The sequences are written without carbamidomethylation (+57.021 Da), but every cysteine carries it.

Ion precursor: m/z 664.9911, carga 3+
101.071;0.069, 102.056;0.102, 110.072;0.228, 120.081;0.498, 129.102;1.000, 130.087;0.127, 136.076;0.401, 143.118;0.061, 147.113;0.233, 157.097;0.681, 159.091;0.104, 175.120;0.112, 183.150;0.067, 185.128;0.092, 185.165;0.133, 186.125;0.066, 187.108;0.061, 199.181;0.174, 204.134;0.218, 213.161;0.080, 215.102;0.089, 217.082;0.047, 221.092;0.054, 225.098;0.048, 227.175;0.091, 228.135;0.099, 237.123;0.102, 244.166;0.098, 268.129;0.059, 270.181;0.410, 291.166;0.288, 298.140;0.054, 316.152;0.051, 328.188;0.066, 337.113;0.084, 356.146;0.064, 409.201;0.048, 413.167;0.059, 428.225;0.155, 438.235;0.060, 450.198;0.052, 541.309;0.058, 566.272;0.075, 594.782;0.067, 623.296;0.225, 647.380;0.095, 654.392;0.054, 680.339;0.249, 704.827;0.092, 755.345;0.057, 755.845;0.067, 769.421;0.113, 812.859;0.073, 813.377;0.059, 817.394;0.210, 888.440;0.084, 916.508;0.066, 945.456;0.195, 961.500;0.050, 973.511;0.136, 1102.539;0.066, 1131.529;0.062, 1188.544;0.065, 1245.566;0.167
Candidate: [Carbamyl]-IIVDTYGGWGAHGGGAFSGK
ID confidence: almost certain
Calculated monoisotopic mass: 1991.9490 Da; Error: +1.3 ppm; Intensity explained: 75%; Backbone bonds with an ion: 16 of 19; Precursor neutral mass: 1991.951 Da; Order not fixed by the main ion series: G13-A16
Peak labels: 110.072 H immonium, 120.081 F immonium, 129.102 a1, 130.087 y1-NH3, 136.076 Y immonium, 147.113 y1, 157.097 b1, 159.091 W immonium, 185.165 int(IV-CO), 186.125 y2-H2O, 187.108 y2-NH3, 204.134 y2, 213.161 int(IV), 215.102 int(VD), 217.082 int(DT), 221.092 int(YG), 270.181 b2, 291.166 y3, 298.140 int(VDT-H2O), 316.152 int(VDT), 328.188 int(IVD), 409.201 y9++, 438.235 y4, 566.272 y12++, 594.782 y13++, 623.296 y14++, 680.339 y8, 704.827 y15++, 755.345 y16++, 755.845 y16++ isotope, 812.859 y17++, 817.394 y9, 888.440 y10, 945.456 y11, 1131.529 y12, 1188.544 y13, 1245.566 y14

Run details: The biological source of the sample is Homo sapiens. Sample details: material: liver tissue; method: LC-MS/MS, Q Exactive HF. The enzyme used for digestion was trypsin. The spectra were recorded with HCD fragmentation.